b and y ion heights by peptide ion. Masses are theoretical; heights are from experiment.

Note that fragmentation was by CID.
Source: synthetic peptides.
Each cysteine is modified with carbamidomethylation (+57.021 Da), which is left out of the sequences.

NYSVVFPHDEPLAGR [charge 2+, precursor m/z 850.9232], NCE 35
278.114 <3> b2
303.178 <1> y3
365.146 <1> b3
379.196 <2> y7++
464.214 <2> b4
472.735 <1> b8++
496.251 <3> y9++
513.314 <14> y5
530.248 <3> b9++
563.282 <10> b5
619.320 <3> y11++
642.357 <11> y6
643.296 <4> b11++
699.838 <2> b12++
710.351 <4> b6
712.370 <13> y13++
735.357 <2> b13++
757.384 <9> y7
763.867 <1> b14++
793.902 <3> y14++
807.404 <6> b7
894.443 <8> y8
944.462 <4> b8
991.496 <100> y9
1059.489 <5> b9
1138.564 <39> y10
1188.532 <9> b10
1237.632 <13> y11
1285.585 <1> b11
1336.701 <2> y12
1398.669 <1> b12
1423.733 <3> y13
1469.706 <2> b13
1526.727 <1> b14
1586.796 <1> y14

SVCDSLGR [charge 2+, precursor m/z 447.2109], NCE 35
175.119 <1> y1
187.108 <25> b2
232.140 <7> y2
274.145 <1> y5++
345.224 <7> y3
347.138 <10> b3
354.161 <75> y6++
403.695 <1> y7++
432.257 <8> y4
462.165 <3> b4
547.283 <20> y5
549.197 <2> b5
662.281 <2> b6
707.314 <100> y6
719.303 <1> b7
806.383 <1> y7

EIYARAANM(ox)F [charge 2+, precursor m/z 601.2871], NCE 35
243.134 <12> b2
313.122 <30> y2
352.690 <1> b6++
363.174 <1> y6++
388.208 <19> b7++
406.197 <4> b3
427.165 <100> y3
477.234 <5> b4
480.224 <48> y8++
498.202 <13> y4
518.748 <93> b9++
536.766 <2> y9++
569.239 <53> y5
633.336 <15> b5
704.373 <9> b6
725.340 <34> y6
775.410 <58> b7
796.377 <27> y7
889.453 <18> b8
959.440 <44> y8
1036.488 <5> b9
1072.524 <1> y9

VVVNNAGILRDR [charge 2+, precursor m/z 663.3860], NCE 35
199.144 <5> b2
290.146 <6> y2
298.213 <2> b3
365.222 <2> y6++
400.741 <4> y7++
412.255 <2> b4
446.247 <1> y3
457.762 <6> y8++
514.783 <10> y9++
518.817 <1> b10++
526.298 <3> b5
559.331 <3> y4
564.318 <24> y10++
576.330 <1> b11++
597.336 <4> b6
613.852 <9> y11++
672.415 <1> y5
729.437 <5> y6
767.441 <2> b8
800.474 <5> y7
880.525 <3> b9
914.517 <2> y8
1028.560 <3> y9
1036.626 <9> b10
1127.628 <2> y10
1151.653 <100> b11
1226.696 <1> y11

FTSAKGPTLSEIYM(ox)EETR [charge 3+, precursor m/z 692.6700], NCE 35
203.108 <1> y3++
249.123 <6> b2
267.630 <1> y4++
268.147 <1> b5++
276.167 <14> y2
336.155 <1> b3
341.147 <2> y5++
345.184 <1> b7++
395.708 <1> b8++
405.209 <10> y3
407.193 <3> b4
422.679 <20> y6++
452.250 <1> b9++
479.221 <17> y7++
495.766 <3> b10++
534.252 <31> y4
535.287 <16> b5
543.742 <7> y8++
560.288 <33> b11++
587.258 <8> y9++
592.309 <2> b6
616.830 <39> b12++
643.800 <4> y10++
681.287 <85> y5
698.361 <3> b13++
742.851 <3> y12++
771.879 <10> b14++
790.409 <4> b8
835.409 <2> y14++
836.400 <14> b15++
844.351 <100> y6
900.922 <23> b16++
903.493 <15> b9
914.443 <39> y16++
951.445 <13> b17++
957.435 <24> y7
964.967 <2> y17++
990.525 <6> b10
1086.477 <8> y8
1119.568 <21> b11
1173.509 <4> y9
1232.652 <11> b12
1286.593 <1> y10
1387.641 <1> y11
1395.715 <1> b13